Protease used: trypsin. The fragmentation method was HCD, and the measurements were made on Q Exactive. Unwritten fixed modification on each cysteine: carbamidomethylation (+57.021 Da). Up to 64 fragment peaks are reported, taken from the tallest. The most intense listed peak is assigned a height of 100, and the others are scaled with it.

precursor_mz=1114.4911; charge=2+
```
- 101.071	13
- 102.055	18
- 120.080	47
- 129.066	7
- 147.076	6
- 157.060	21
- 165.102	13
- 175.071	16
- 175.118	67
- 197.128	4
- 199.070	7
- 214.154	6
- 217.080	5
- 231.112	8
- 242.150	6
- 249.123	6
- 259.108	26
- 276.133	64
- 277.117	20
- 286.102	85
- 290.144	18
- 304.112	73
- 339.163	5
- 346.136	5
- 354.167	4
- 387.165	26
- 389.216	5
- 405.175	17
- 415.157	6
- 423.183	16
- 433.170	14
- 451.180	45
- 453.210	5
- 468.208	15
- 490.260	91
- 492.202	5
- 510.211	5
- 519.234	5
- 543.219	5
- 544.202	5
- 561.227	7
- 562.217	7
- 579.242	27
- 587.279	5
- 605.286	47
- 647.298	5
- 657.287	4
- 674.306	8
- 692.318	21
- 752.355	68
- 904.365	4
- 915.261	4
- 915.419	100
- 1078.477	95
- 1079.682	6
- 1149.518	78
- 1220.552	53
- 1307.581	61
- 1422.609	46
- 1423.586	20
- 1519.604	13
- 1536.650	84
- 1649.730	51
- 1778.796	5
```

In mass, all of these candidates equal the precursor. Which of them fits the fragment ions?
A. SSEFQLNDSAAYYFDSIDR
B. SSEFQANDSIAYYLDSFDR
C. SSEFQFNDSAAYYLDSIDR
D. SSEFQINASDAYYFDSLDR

A = SSEFQLNDSAAYYFDSIDR.

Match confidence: very strong
Peak identities:
immonium Q	101.071
immonium E	102.055
immonium F	120.080
a2	147.076
b2-H2O	157.060
b2	175.071
y1	175.118
int SE-H2O	199.070
int QL-CO	214.154
int SE	217.080
int QL	242.150
int EF-CO	249.123
int EF-H2O	259.108
int FQ	276.133
int EF	277.117
b3-H2O	286.102
y2	290.144
b3	304.112
int EFQ-H2O	387.165
int FQL	389.216
int EFQ	405.175
a4	423.183
b4-H2O	433.170
b4	451.180
y4	490.260
b5-H2O	561.227
b5-NH3	562.217
b5	579.242
y5-H2O	587.279
y5	605.286
b6-H2O	674.306
b6	692.318
y6	752.355
b8-NH3	904.365
y7	915.419
y8	1078.477
y9	1149.518
y10	1220.552
y11	1307.581
y12	1422.609
y13	1536.650
y14	1649.730